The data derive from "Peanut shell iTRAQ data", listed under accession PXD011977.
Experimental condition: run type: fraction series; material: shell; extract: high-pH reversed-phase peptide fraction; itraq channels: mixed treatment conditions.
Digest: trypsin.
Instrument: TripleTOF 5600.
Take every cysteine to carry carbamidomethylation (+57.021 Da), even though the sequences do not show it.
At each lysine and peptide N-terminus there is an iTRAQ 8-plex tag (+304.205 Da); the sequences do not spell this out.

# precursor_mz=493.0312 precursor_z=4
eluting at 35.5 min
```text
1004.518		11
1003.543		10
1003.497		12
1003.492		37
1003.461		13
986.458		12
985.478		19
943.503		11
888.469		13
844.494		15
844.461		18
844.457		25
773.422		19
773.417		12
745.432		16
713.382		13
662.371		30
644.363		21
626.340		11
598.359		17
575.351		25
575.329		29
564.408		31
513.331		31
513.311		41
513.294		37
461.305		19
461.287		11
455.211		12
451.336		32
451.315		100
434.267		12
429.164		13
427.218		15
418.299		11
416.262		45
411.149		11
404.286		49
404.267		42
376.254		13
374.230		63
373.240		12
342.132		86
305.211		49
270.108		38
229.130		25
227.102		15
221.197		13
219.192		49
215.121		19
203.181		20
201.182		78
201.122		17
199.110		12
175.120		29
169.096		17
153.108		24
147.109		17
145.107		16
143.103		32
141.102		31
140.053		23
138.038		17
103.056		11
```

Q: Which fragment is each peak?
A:
| m/z | ion |
|---|---|
| 451.315 | y1+ +K |
| 564.408 | y2+ +L |
| 404.286 | b1+ +V |
| 461.305 | b2+ +G |
| 575.351 | b3+ +N |
| 662.371 | b4+ +S |
| 888.469 | b6+ +PE |
| 1003.497 | b7+ +D |
| 644.363 | b4-H2O+ |
| 985.478 | b7-H2O+ |
| 986.458 | b7-NH3+ |
| 342.132 | internal PED |
| 429.164 | internal SPED |
| 455.211 | internal PEDI |
| 305.211 | tag ion |

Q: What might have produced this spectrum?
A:
  VGNSPEDIAAFLK [99%]

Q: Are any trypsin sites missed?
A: No missed sites.

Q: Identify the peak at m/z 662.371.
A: The signal at m/z 662.371 is annotated b4+: the first 4 residues (VGNS), charge 1+.

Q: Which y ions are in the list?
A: y1 and y2.